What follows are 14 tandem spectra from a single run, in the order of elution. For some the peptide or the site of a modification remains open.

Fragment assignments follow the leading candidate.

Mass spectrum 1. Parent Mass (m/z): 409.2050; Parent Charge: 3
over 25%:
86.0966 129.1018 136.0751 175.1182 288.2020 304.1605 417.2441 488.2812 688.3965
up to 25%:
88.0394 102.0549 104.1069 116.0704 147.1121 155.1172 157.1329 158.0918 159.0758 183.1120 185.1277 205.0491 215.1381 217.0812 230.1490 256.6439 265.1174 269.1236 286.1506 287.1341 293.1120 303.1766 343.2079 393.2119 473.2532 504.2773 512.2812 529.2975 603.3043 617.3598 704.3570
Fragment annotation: 175.1182 (y1 +R), 304.1605 (y2 +Q(+0.98)), 417.2441 (y3 +I), 488.2812 (y4 +A), 603.3043 (y5 +D), 704.3570 (y6 +T), 230.1490 (b2 +TK), 393.2119 (b3 +Y), 158.0918 (y1-17), 286.1506 (y2-18), 287.1341 (y2-17), 157.1329 (internal AI-28), 185.1277 (internal AI), 217.0812 (internal TD), 265.1174 (internal YE-28), 293.1120 (internal YE), 86.0966 (imm(L/I)), 88.0394 (imm(D)), 102.0549 (imm(E)), 136.0751 (imm(Y))
Ranked matches:
  TKYETDAIQ(+0.98)R | secure, 98%
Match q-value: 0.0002; Residues whose order the peaks leave open: T1-K2

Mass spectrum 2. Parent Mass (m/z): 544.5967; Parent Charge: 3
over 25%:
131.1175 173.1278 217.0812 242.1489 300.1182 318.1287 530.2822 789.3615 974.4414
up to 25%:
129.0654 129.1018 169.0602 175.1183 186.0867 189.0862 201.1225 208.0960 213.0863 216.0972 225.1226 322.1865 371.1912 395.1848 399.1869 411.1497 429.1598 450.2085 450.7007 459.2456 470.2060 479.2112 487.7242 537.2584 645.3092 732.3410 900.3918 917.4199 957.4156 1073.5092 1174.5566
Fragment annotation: 175.1183 (y1 +R), 322.1865 (y2 +F), 459.2456 (y3 +H), 530.2822 (y4 +A), 645.3092 (y5 +D), 732.3410 (y6 +S), 789.3615 (y7 +G), 395.1848 (y7^2), 917.4199 (y8 +Q), 974.4414 (y9 +G), 487.7242 (y9^2), 1073.5092 (y10 +V), 537.2584 (y10^2), 1174.5566 (y11 +T), 242.1489 (b2 +IQ), 900.3918 (y8-17), 450.2085 (y8-18^2), 450.7007 (y8-17^2), 957.4156 (y9-17), 479.2112 (y9-17^2), 225.1226 (b2-17), 173.1278 (internal TV-28), 186.0867 (internal GQ), 189.0862 (internal SQ(+0.98)-28), 201.1225 (internal TV), 216.0972 (internal QS), 217.0812 (internal SQ(+0.98)), 300.1182 (internal SQ(+0.98)T-18), 318.1287 (internal SQ(+0.98)T)
Ranked matches:
  IQSQ(+0.98)TVGQGSDAHFR | favoured, 80%
  IQSQTVGQGSDAHFR at M+1 | outside chance, 15%
Protein's organism: Mus musculus

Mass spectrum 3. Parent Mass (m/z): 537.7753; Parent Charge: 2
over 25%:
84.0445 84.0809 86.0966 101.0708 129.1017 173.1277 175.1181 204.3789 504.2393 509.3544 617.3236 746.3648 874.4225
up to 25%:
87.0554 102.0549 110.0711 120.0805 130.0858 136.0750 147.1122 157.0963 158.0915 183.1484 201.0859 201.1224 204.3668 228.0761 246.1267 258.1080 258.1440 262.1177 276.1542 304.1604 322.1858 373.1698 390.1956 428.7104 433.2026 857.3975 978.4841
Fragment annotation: 175.1181 (y1 +R), 304.1604 (y2 +E), 433.2026 (y3 +E), 504.2393 (y4 +A), 617.3236 (y5 +L), 746.3648 (y6 +Q(+0.98)), 874.4225 (y7 +Q), 201.1224 (b2 +SL), 158.0915 (y1-17), 857.3975 (y7-17), 428.7104 (y7-18^2), 173.1277 (a2), 201.0859 (internal AE), 258.1080 (internal QQ(+0.98)), 84.0445 (imm(E-18)), 86.0966 (imm(L/I)), 101.0708 (imm(Q)), 102.0549 (imm(E))
Ranked matches:
  SLQQ(+0.98)LAEER | secure, 99%
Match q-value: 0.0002; Protein's organism: Mus musculus; Residues whose order the peaks leave open: S1-L2

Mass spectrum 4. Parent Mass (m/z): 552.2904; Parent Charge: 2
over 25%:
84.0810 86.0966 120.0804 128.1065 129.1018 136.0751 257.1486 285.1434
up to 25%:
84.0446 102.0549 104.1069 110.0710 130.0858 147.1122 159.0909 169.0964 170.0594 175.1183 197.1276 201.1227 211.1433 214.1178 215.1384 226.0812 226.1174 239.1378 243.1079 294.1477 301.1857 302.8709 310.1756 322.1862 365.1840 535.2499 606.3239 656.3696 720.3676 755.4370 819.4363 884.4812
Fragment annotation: 147.1122 (y1 +K), 294.1477 (y2 +M(+15.99)), 365.1840 (y3 +A), 606.3239 (y5 +LQ), 720.3676 (y6 +N), 819.4363 (y7 +V), 285.1434 (b2 +(+42.01)-LE), 129.1018 (y1-18), 130.0858 (y1-17), 301.1857 (y3-64), 656.3696 (y6-64), 755.4370 (y7-64), 884.4812 (y8-64), 128.1065 (a1), 257.1486 (a2), 214.1178 (internal VN), 84.0446 (imm(E-18)), 84.0810 (imm(K-17)), 86.0966 (imm(L/I)), 102.0549 (imm(E))
Ranked matches:
  (+42.01)-LEVNLQAM(+15.99)K | probable, 85%
  none of these | outside chance, 15%
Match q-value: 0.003; Protein's organism: Mus musculus; Residues whose order the peaks leave open: L1-E2, L5-Q6

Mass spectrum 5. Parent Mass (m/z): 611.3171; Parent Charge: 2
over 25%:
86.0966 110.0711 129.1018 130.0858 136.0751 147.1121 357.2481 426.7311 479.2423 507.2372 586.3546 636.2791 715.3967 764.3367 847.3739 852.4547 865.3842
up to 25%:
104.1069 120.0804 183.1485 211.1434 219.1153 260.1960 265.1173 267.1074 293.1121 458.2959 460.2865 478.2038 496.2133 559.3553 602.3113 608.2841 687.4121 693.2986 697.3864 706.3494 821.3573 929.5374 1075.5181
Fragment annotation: 147.1121 (y1 +K), 260.1960 (y2 +I), 357.2481 (y3 +P), 458.2959 (y4 +T), 586.3546 (y6 +GA), 715.3967 (y7 +E), 852.4547 (y8 +H), 426.7311 (y8^2), 507.2372 (b4), 636.2791 (b5 +E), 693.2986 (b6 +G), 764.3367 (b7 +A), 865.3842 (b8 +T), 1075.5181 (b10 +PI), 129.1018 (y1-18), 130.0858 (y1-17), 697.3864 (y7-18), 847.3739 (b8-18), 479.2423 (a4), 608.2841 (a5), 602.3113 (p-18^2), 183.1485 (internal PI-28), 211.1434 (internal PI), 267.1074 (internal HE), 86.0966 (imm(L/I)), 110.0711 (imm(H))
Ranked matches:
  C(+39.99)LIHEGATPIK | favoured, 70%
  none of these | outside chance, 30%

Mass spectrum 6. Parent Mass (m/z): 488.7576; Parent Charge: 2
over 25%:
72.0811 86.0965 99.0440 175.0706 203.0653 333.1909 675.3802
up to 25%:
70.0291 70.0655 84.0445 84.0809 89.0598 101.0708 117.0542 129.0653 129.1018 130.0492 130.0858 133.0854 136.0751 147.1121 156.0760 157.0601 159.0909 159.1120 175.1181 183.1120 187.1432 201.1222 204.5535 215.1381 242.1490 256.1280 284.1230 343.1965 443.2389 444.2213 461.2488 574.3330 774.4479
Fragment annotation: 147.1121 (y1 +K), 333.1909 (y2 +W), 461.2488 (y3 +Q), 574.3330 (y4 +L), 675.3802 (y5 +T), 774.4479 (y6 +V), 203.0653 (b2 +N(+0.98)S), 129.1018 (y1-18), 130.0858 (y1-17), 443.2389 (y3-18), 444.2213 (y3-17), 284.1230 (b3-18), 175.0706 (a2), 183.1120 (internal VT-18), 187.1432 (internal TL-28), 201.1222 (internal VT), 215.1381 (internal TL), 242.1490 (internal LQ), 343.1965 (internal TLQ), 72.0811 (imm(V)), 84.0445 (imm(Q-17)), 84.0809 (imm(K-17)), 86.0965 (imm(L/I)), 101.0708 (imm(Q)), 159.0909 (imm(W))
Ranked matches:
  N(+0.98)SVTLQWK | secure, 98%
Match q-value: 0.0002; Protein's organism: Mus musculus; Residues whose order the peaks leave open: N1-S2

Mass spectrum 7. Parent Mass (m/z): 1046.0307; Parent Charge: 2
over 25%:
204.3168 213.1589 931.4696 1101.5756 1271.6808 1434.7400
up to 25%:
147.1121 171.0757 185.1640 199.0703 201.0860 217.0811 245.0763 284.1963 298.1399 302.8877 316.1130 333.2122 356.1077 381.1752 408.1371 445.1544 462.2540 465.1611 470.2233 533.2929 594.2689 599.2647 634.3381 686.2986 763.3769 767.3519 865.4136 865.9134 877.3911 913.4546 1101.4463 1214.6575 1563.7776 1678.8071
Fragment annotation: 147.1121 (y1 +K), 333.2122 (y3 +SV), 462.2540 (y4 +E), 533.2929 (y5 +A), 634.3381 (y6 +T), 763.3769 (y7 +E), 931.4696 (y9 +PA), 1101.5756 (y11 +GL), 1214.6575 (y12 +I), 1271.6808 (y13 +G), 1434.7400 (y14 +Y), 1563.7776 (y15 +E), 1678.8071 (y16 +N(+0.98)), 213.1589 (b2 +VL), 284.1963 (b3 +A), 877.3911 (b8), 913.4546 (y9-18), 185.1640 (a2), 199.0703 (internal ES-18), 201.0860 (internal AE), 217.0811 (internal ES), 245.0763 (internal EN(+0.98)), 298.1399 (internal PAE), 316.1130 (internal AEN(+0.98)), 408.1371 (internal N(+0.98)EY), 445.1544 (internal AEN(+0.98)E), 465.1611 (internal N(+0.98)EYG), 470.2233 (internal PAETA), 599.2647 (internal PAETAE)
Ranked matches:
  VLAEN(+0.98)EYGIGLPAETAESVK | secure, 98%
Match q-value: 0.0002; Protein's organism: Mus musculus; Residues whose order the peaks leave open: V1-L2, G10-L11, P12-A13, S18-V19

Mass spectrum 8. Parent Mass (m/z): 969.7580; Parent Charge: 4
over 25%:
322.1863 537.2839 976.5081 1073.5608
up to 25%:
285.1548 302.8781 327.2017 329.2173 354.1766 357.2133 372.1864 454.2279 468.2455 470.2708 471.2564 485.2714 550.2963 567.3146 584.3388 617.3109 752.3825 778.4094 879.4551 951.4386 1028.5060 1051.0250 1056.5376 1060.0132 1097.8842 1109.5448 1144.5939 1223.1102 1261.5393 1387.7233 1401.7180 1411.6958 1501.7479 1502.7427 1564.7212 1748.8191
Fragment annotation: 322.1863 (y2 +FR), 550.2963 (y4 +LD), 778.4094 (y6 +LD), 879.4551 (y7 +T), 976.5081 (y8 +P), 1073.5608 (y9 +P), 537.2839 (y9^2), 1144.5939 (y10 +A), 1501.7479 (y13 +DEL), 1051.0250 (y18^2), 357.2133 (b4), 471.2564 (b5 +N), 584.3388 (b6 +I), 1056.5376 (y9-17), 454.2279 (b5-17), 567.3146 (b6-17), 329.2173 (a4), 285.1548 (internal AVN), 327.2017 (internal VNI), 372.1864 (internal SAVN), 1502.7427 (y13 13C)
Ranked matches:
  VSAVNIVGQGKPSFC(+57.02)TKPITC(+57.02)KDELAPPTLDLDFR at M+2 | probable, 85%
  VSAVNIVGQ(+0.98)GKPSFC(+57.02)TKPITC(+57.02)KDELAPPTLDLDFR at M+1 | outside chance, 5%
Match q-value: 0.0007; Protein's organism: Mus musculus; Residues whose order the peaks leave open: V1-V4, V7-K17, P18-K22, D23-L25, L30-D31, L32-D33, F34-R35

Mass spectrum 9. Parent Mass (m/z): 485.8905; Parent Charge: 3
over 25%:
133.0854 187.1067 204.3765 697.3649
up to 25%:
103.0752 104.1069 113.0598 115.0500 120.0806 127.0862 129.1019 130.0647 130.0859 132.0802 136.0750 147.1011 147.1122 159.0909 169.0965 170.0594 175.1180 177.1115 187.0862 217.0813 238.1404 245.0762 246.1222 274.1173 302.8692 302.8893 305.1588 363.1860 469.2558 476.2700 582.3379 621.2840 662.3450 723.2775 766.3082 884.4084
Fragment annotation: 147.1122 (y1 +K), 363.1860 (y3 +SE), 476.2700 (y4 +I), 662.3450 (y5 +W), 884.4084 (y7 +E(+21.98)A), 621.2840 (y10^2 +DEI), 723.2775 (b6), 129.1019 (y1-18), 130.0859 (y1-17), 187.1067 (a2), 159.0909 (imm(W))
Ranked matches:
  DVDEIEAWISEK and a sodium ion in place of a proton (+21.982 Da), position not fixed by the fragments | probable, 90%
Protein's organism: Mus musculus

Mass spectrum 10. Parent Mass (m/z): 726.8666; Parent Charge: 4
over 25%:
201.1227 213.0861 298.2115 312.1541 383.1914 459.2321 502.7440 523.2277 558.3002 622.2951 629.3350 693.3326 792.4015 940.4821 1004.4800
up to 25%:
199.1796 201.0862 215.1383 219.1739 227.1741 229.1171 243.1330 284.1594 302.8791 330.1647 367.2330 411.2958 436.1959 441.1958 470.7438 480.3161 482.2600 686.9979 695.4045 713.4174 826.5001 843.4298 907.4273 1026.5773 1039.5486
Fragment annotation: 436.1959 (y3 +NM(+15.99)R), 523.2277 (y4 +S), 622.2951 (y5 +V), 693.3326 (y6 +A), 792.4015 (y7 +V), 907.4273 (y8 +D), 1004.4800 (y9 +P), 502.7440 (y9^2), 298.2115 (b3 +ALL), 411.2958 (b4 +L), 713.4174 (b7 +SQS), 826.5001 (b8 +L), 1026.5773 (b10 +AE), 459.2321 (y4-64), 558.3002 (y5-64), 629.3350 (y6-64), 843.4298 (y8-64), 940.4821 (y9-64), 470.7438 (y9-64^2), 1039.5486 (y10-64), 480.3161 (b5-18), 695.4045 (b7-18), 199.1796 (internal LL-28), 201.0862 (internal AE), 201.1227 (internal LS), 213.0861 (internal PD), 215.1383 (internal LE-28), 227.1741 (internal LL), 229.1171 (internal VE), 243.1330 (internal LE), 312.1541 (internal VPD), 330.1647 (internal ESL), 383.1914 (internal PDVA), 441.1958 (internal EVPD), 482.2600 (internal PDVAV)
Ranked matches:
  ALLLSQSLAEGC(+57.02)VESLEVPDVAVSNM(+15.99)R at M+1 | probable, 90%
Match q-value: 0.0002; Protein's organism: Mus musculus; Residues whose order the peaks leave open: A1-L3, S5-S7, A9-E10, G11-V18, N25-R27

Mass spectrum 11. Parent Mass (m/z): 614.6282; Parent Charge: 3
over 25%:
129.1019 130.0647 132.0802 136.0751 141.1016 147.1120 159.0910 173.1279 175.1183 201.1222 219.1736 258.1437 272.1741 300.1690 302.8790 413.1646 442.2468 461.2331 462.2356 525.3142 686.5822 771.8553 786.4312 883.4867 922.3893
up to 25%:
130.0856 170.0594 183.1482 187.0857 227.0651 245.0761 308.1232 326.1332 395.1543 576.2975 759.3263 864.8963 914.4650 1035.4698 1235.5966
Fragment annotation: 147.1120 (y1 +K), 461.2331 (y4 +GQE), 759.3263 (y6 +FE(+21.98)), 922.3893 (y7 +Y), 1035.4698 (y8 +L), 1235.5966 (y10 +SL), 771.8553 (y13^2 +SGY), 864.8963 (y14^2 +W), 300.1690 (b2 +LW), 129.1019 (y1-18), 130.0856 (y1-17), 258.1437 (y2-18), 272.1741 (a2), 308.1232 (internal SGY), 395.1543 (internal SGYS), 136.0751 (imm(Y)), 159.0910 (imm(W))
Ranked matches:
  LWSGYSLLYFEGQEK with a sodium ion in place of a proton (+21.982 Da); the site is not settled | probable, 90%
Protein's organism: Mus musculus

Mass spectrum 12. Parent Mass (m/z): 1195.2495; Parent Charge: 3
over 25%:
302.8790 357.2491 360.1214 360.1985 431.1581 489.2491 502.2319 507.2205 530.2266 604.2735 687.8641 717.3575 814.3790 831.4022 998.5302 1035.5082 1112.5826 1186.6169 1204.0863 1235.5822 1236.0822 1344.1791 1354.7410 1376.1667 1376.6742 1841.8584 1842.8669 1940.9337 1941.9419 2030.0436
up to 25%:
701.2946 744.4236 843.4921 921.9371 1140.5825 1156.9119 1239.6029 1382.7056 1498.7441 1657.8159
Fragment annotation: 357.2491 (y3 +PIK), 744.4236 (y7), 843.4921 (y8 +V), 1140.5825 (y10 +C(+57.02)H), 1382.7056 (y12 +LE), 1841.8584 (y17), 1940.9337 (y18 +V), 1235.5822 (y23^2), 1376.1667 (y26^2 +PLA), 831.4022 (b7), 1112.5826 (b10 +PLA), 701.2946 (b6-17), 814.3790 (b7-17), 360.1214 (internal PM(+15.99)D), 431.1581 (internal APM(+15.99)D), 489.2491 (internal PPFF), 507.2205 (internal PFFD), 530.2266 (internal PM(+15.99)DAV), 604.2735 (internal PPFFD), 717.3575 (internal PPFFDI), 1236.0822 (y23^2 13C), 1376.6742 (y26^2 13C), 1842.8669 (y17 13C), 1941.9419 (y18 13C)
Ranked matches:
  NPPFFDIPLAPM(+15.99)DAVVGESADLEC(+57.02)HVTGTQPIK at M+2 | favoured, 75%
  NPPFFDIPLAP(+15.99)MDAVVGESADLEC(+57.02)HVTGTQPIK at M+2 | outside chance, 15%
Protein's organism: Mus musculus

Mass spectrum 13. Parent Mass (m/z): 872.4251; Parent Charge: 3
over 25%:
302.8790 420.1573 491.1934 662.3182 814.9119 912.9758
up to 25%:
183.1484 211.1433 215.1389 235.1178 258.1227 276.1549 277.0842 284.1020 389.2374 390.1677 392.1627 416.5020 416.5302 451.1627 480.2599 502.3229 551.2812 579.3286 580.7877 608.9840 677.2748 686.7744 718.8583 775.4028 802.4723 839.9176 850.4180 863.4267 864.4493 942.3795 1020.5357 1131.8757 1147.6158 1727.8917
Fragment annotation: 276.1549 (y2 +EK), 389.2374 (y3 +I), 502.3229 (y4 +I), 1727.8917 (y16), 864.4493 (y16^2), 912.9758 (y17^2 +P), 420.1573 (b3 +C(+39.99)YL), 491.1934 (b4 +A), 677.2748 (b5 +W), 392.1627 (a3), 183.1484 (internal PL-28), 211.1433 (internal PL), 258.1227 (internal AW), 551.2812 (internal PPLQD)
Ranked matches:
  C(+39.99)YLAWNPPLQDGGASISHYIIEK | uncertain, 40%
  none of these | uncertain, 60%

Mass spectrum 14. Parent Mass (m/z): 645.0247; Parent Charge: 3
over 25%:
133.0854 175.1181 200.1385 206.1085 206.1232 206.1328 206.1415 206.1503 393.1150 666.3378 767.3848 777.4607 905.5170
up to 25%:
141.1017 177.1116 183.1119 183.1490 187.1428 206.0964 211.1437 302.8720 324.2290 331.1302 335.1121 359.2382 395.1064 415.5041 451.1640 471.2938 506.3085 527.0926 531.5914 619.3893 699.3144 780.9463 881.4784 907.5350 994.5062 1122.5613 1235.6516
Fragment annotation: 175.1181 (y1 +R), 359.2382 (y3 +AL), 506.3085 (y4 +F), 619.3893 (y5 +L), 777.4607 (y7 +SA), 905.5170 (y8 +Q), 699.3144 (b6)
Ranked matches:
  M(+15.99)GFFSLLTIQSALFALR at M+2 | probable, 90%
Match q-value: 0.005; Protein's organism: Mus musculus; Residues whose order the peaks leave open: M1-L6, L7-I9, S11-A12, A15-L16

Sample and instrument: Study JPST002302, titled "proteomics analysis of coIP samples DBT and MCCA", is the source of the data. The sample was obtained from Mus musculus. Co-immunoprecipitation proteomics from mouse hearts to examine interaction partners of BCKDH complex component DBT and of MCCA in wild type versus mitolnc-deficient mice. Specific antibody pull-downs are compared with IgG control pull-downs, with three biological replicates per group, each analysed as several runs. Conditions of this sample: genotype: wild type; treatment: anti-MCCA antibody pull-down. Digestion was done with trypsin. MS instrument: Q Exactive | fragmentation: HCD.